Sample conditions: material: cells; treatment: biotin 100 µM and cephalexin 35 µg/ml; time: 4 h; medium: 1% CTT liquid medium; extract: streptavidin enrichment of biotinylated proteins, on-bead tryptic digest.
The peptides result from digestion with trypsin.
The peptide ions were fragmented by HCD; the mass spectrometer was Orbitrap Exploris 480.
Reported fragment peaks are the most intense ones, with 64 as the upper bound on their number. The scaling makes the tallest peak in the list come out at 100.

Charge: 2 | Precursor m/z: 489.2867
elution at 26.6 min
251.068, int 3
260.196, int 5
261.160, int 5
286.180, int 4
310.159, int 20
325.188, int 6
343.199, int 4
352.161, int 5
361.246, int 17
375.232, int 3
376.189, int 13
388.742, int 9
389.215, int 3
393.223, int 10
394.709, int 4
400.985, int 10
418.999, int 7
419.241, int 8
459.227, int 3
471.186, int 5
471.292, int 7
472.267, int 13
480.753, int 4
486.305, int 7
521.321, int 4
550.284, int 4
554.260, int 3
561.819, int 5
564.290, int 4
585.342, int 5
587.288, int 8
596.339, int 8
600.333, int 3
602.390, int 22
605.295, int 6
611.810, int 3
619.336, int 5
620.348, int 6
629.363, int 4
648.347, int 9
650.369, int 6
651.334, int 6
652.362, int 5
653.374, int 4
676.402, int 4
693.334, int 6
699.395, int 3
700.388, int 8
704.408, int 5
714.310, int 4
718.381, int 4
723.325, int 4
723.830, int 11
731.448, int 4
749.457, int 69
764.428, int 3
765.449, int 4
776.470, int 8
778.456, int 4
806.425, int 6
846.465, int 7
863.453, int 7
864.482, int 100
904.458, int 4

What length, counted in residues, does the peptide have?
8 residues long.

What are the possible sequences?
1. IDFLQTIK - 99%

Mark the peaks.
864.482 [y7], 749.457 [y6], 602.390 [y5], 361.246 [y3], 376.189 [b3], 471.292 [y4-H2O], 846.465 [y7-H2O], 325.188 [LQT-H2O internal], 261.160 [FL internal], 260.196 [y2], 718.381 [b6], 731.448 [y6-H2O], 343.199 [LQT internal], 375.232 [y6²⁺]

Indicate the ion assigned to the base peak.
Ion: y7. m/z: 864.482. Corresponds to the last 7 residues (DFLQTIK), charge 1+.